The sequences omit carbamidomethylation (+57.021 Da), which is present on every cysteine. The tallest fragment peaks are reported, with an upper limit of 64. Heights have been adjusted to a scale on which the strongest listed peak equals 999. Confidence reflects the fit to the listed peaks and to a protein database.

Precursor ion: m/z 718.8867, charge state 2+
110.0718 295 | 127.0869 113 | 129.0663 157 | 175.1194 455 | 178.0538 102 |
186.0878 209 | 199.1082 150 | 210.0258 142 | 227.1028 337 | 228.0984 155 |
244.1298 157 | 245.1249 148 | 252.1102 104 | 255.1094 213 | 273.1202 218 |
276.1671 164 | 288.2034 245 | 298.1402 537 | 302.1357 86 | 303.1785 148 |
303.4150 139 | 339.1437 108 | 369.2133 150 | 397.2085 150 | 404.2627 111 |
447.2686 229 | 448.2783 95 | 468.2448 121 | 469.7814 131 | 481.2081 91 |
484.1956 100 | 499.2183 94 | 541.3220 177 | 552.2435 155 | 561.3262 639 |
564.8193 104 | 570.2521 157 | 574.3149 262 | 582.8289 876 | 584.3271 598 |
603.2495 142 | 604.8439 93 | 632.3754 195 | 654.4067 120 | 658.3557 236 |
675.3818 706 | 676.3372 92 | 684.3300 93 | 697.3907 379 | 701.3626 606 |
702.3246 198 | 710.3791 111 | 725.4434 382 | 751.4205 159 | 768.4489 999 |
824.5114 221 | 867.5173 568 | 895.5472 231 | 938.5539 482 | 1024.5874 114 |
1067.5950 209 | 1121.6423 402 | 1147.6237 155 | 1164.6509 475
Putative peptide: AGGSPEAVALHK(carb)TR
Estimated confidence: strong, 85%
Alternative assignments: -
Mods: carbamylation on K12
Chemical formula: C60H101N21O20
Monoisotopic mass: 1435.7532 Da
Mass error: +3.9 ppm
Share of listed intensity explained: 56%
Bond coverage: 11 of 13
Taxon: Candidatus Nitrospira
Order taken from the database: A1-G2, A9-L10
Ion assignments: immonium H at 110.0718, b2 at 129.0663, y1 at 175.1194, b3 at 186.0878, int(PE-CO) at 199.1082, int(PE) at 227.1028, a4 at 245.1249, b4-H2O at 255.1094, b4 at 273.1202, y2 at 276.1671, int(PEA) at 298.1402, int(PEAV) at 397.2085, y3 at 447.2686, int(PEAVA) at 468.2448, y8^2+ at 469.7814, b6-H2O at 481.2081, b6 at 499.2183, b7-H2O at 552.2435, b7 at 570.2521, y10-NH3^2+ at 574.3149, y10^2+ at 582.8289, y4 at 584.3271, precursor-NH3^2+ at 710.3791, y6-NH3 at 751.4205, y6 at 768.4489, y7 at 867.5173, y8 at 938.5539, y9 at 1067.5950, y10-NH3 at 1147.6237, y10 at 1164.6509

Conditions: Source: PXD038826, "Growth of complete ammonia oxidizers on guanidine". The sample was taken from Candidatus Nitrospira inopinata. Proteins were cut into peptides with trypsin. Acquisition details: instrument Q Exactive HF, fragmentation HCD.